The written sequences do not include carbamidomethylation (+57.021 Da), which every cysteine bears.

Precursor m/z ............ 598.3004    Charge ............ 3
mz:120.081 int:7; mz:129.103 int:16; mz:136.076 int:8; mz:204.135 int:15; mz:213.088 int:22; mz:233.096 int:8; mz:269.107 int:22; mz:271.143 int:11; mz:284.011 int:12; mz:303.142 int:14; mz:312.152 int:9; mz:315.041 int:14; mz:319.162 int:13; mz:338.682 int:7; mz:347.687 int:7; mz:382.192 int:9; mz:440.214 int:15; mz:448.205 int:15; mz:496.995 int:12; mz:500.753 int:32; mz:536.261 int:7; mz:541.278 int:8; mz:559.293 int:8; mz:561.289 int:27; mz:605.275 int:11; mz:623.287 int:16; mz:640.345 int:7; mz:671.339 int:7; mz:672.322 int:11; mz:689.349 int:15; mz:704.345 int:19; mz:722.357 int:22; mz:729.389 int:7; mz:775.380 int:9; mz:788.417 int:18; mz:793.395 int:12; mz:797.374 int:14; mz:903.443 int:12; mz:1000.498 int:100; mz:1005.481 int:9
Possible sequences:
#1 EKFAM(+15.99)VAPDVQIEDGK [0.99]
Modifications: oxidation on M5 | Error: +4.5 ppm | Bond coverage: 10 of 15 | Order not shown by the fragments: E1-M5, G15-K16
Peak assignments: 204.135 y2, 319.162 y3, 448.205 y4, 561.289 y5, 689.349 y6, 788.417 y7, 903.443 y8, 1000.498 y9, 500.753 y9²⁺, 623.287 b5, 722.357 b6, 793.395 b7, 1005.481 b9, 129.103 y1-H2O, 671.339 y6-H2O, 672.322 y6-NH3, 559.293 b5-CH4SO, 605.275 b5-H2O, 303.142 b5-H2O²⁺, 704.345 b6-H2O, 775.380 b7-H2O, 213.088 int. PD, 440.214 int. PDVQ, 120.081 F immonium

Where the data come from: Sample from Homo sapiens. The proteins were cleaved with trypsin. For these spectra the fragmentation method was HCD.